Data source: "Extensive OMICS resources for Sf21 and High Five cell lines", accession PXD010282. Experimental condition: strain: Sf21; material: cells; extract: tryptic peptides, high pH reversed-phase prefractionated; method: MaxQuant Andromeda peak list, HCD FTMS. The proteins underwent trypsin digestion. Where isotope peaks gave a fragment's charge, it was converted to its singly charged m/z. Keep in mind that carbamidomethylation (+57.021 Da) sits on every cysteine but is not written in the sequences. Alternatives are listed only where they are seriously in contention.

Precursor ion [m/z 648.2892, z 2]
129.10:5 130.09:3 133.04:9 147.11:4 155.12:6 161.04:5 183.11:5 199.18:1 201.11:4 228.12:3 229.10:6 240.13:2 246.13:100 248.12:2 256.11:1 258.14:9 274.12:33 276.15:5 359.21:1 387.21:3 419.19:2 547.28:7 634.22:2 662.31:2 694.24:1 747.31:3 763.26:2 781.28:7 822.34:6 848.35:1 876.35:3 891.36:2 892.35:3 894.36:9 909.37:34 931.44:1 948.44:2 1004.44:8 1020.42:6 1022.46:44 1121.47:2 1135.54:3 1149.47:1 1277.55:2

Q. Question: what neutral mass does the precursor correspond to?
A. It comes to 1294.564 Da, via (m/z − 1.00728) × 2.

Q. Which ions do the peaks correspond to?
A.
| m/z | ion |
|---|---|
| 147.11 | y1 |
| 276.15 | y2 |
| 547.28 | y4 |
| 662.31 | y5 |
| 822.34 | y6 |
| 909.37 | y7 |
| 1022.46 | y8 |
| 1135.54 | y9 |
| 274.12 | b2 |
| 387.21 | b3 |
| 1020.42 | b8 |
| 1149.47 | b9 |
| 129.10 | y1-H2O |
| 130.09 | y1-NH3 |
| 258.14 | y2-H2O |
| 891.36 | y7-H2O |
| 892.35 | y7-NH3 |
| 1004.44 | y8-H2O |
| 256.11 | b2-H2O |
| 133.04 | a1 |
| 246.13 | a2 |
| 359.21 | a3 |
| 1121.47 | a9 |

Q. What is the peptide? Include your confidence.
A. CIISCDRDEK [firm, 99%]

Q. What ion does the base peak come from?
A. m/z 246.13 is labelled a2, which refers to the first 2 residues (CI), charge 1+, minus CO.

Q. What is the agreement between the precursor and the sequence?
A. With a calculated m/z of 648.2896, the error comes to -0.6 ppm.

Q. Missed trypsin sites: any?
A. Count: 1. Location: after R7.